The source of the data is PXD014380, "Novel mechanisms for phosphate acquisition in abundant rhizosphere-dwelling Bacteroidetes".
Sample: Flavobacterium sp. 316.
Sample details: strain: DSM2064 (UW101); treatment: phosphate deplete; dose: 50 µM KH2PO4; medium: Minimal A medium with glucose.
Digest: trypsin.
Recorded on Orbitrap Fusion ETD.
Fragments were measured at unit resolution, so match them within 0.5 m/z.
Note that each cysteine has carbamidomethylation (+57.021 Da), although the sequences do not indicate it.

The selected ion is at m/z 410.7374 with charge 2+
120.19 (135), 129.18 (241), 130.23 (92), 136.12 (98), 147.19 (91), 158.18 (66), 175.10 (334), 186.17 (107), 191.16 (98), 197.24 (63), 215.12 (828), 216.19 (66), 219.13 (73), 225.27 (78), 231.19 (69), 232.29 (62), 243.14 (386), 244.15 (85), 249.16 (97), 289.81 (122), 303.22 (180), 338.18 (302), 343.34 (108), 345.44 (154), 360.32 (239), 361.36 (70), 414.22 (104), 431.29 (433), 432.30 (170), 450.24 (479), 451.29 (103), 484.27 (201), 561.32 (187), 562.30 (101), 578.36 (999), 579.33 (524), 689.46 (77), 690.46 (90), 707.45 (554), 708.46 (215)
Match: IEFAGRK
Probability: 0.99
Chemical formula: C37H61N11O10; Monoisotopic mass: 819.4603 Da; Mass error: -0.0 ppm; Matched intensity: 60%; Backbone bonds with an ion: 6 of 6; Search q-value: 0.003
Labelled peaks:
ion	m/z
y1+	147.19
y2+	303.22
y3+	360.32
y4+	431.29
y5+	578.36
y5++	289.81
y6+	707.45
b2+	243.14
y1-H2O+	129.18
y4-NH3+	414.22
y5-NH3+	561.32
y6-H2O+	689.46
b2-H2O+	225.27
a2+	215.12
Imm-F	120.19
y3+ M+1	361.36
y4+ M+1	432.30
y6+ M+1	708.46